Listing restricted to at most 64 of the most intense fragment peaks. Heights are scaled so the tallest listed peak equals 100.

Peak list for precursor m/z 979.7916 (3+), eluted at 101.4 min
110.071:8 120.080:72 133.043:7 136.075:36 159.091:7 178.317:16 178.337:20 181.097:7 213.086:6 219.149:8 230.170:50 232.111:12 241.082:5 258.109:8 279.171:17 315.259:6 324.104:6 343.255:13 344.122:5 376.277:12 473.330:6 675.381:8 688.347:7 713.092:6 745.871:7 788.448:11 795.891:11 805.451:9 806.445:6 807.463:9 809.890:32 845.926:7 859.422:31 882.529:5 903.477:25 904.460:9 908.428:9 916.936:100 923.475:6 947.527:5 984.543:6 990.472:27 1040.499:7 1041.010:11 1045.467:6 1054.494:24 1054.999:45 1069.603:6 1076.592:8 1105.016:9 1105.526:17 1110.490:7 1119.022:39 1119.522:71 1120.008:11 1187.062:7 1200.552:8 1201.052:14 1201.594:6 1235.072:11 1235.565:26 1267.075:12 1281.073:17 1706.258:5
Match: (tmt)-LMSNLDSNRDNEVDFQEYC(cam)VFL (confidence 0.99)
Chemical formula: C124[13C]4H194N31[15N]O43S2
Calculated mass: 2936.3523 Da
Matched intensity: 64%
Cleavages seen: 12 of 21
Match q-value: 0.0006
Species: Homo sapiens
Neutral mass: 2936.353 Da
Peptide ends: one end was not made by the enzyme
Stretches of unproven order: M2-L5, S7-D10, N11-E12, C19-V20, F21-L22
Annotation: 120.08 = F immonium | 133.04 = C(cam) immonium | 136.08 = Y immonium | 230.17 = whole tag | 258.11 = QE internal | 279.17 = y2 | 315.26 = a1 | 324.10 = YC(cam) internal | 343.26 = b1 | 688.35 = b10 2+ | 788.45 = b5 | 809.89 = b12 2+ | 859.42 = b13 2+ | 903.48 = b6 | 908.43 = b14-NH3 2+ | 916.94 = b14 2+ | 990.47 = b15 2+ | 1054.49 = b16 2+ | 1055.00 = b16 2+ iso1 | 1119.02 = b17 2+ | 1119.52 = b17 2+ iso1 | 1200.55 = b18 2+ | 1201.05 = b18 2+ iso1

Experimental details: The biological source of the sample is Homo sapiens. The sample: material: cultured cells. Digestion protease: trypsin. Mass spectrometer: Orbitrap Fusion Lumos. Fragmentation method: HCD.